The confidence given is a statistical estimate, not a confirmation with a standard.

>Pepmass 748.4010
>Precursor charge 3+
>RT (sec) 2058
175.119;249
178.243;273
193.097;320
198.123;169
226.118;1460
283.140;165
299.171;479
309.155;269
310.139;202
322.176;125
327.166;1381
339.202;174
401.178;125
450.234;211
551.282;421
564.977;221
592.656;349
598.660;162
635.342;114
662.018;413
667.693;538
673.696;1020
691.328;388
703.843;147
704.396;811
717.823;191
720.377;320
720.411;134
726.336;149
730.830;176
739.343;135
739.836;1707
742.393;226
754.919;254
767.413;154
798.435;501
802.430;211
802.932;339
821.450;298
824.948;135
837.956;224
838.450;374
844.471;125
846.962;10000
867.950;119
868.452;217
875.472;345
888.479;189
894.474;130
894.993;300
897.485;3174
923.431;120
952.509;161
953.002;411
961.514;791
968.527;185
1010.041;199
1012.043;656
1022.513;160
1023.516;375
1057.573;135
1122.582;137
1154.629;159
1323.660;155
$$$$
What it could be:
#1 [-17.0265]-QLPQTPSTPRPHVSYSPVIR | secure
Molecular formula: C101H159N29O29
Share of listed intensity explained: 69%
Backbone bonds with an ion: 11 of 19
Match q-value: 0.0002
Taxon: Homo sapiens
What each peak is: 175.119 (y1) | 198.123 (PQ-CO internal) | 226.118 (PQ internal) | 309.155 (PQT-H2O internal) | 322.176 (b3) | 327.166 (PQT internal) | 339.202 (LPQ internal) | 450.234 (b4) | 551.282 (b5) | 673.696 (y18^3+) | 704.396 (y12^2+) | 742.393 (precursor-H2O^3+) | 754.919 (y13^2+) | 798.435 (y14^2+) | 821.450 (y7) | 837.956 (y15-H2O^2+) | 838.450 (y15-NH3^2+) | 846.962 (y15^2+) | 888.479 (y16-H2O^2+) | 897.485 (y16^2+) | 952.509 (y17-H2O^2+) | 953.002 (y17-NH3^2+) | 961.514 (y17^2+) | 1010.041 (y18^2+) | 1057.573 (y9) | 1154.629 (y10)

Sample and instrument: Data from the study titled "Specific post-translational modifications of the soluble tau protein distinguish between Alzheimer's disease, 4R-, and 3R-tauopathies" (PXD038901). Organism: Homo sapiens. Sample conditions: material: post mortem brain cortex. Peptides were generated by digestion with trypsin. Instrument used: Orbitrap Fusion Lumos. Fragmentation used: HCD.